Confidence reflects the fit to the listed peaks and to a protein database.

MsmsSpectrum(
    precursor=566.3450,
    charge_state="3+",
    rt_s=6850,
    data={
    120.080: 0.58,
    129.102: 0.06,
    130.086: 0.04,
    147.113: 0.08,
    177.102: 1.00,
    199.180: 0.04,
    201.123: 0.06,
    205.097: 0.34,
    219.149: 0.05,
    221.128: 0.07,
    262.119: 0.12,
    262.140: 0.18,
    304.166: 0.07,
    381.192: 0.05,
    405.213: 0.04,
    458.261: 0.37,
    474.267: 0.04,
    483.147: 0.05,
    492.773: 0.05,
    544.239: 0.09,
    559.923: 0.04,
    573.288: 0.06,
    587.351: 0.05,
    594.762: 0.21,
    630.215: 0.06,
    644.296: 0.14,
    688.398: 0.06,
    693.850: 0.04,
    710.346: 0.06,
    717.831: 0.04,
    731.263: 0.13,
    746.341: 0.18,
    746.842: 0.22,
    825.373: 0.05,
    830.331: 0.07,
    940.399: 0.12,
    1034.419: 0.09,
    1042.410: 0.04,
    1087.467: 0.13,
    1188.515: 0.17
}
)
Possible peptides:
1. ILVKK[Propionyl]EELTLEGIR (20%)
2. ILVK[Propionyl]KEELTLEGIR (15%)
3. none of these (65%)
Same sequence; the site is what is uncertain.
Assignments for the first candidate:
m/z 474.27: y4
m/z 587.35: y5
m/z 688.40: y6
m/z 199.18: a2

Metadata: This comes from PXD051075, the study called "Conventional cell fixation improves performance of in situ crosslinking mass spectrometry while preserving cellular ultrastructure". The study covers Escherichia coli and Homo sapiens. The digestion used trypsin. Data were collected with HCD fragmentation on Orbitrap Eclipse.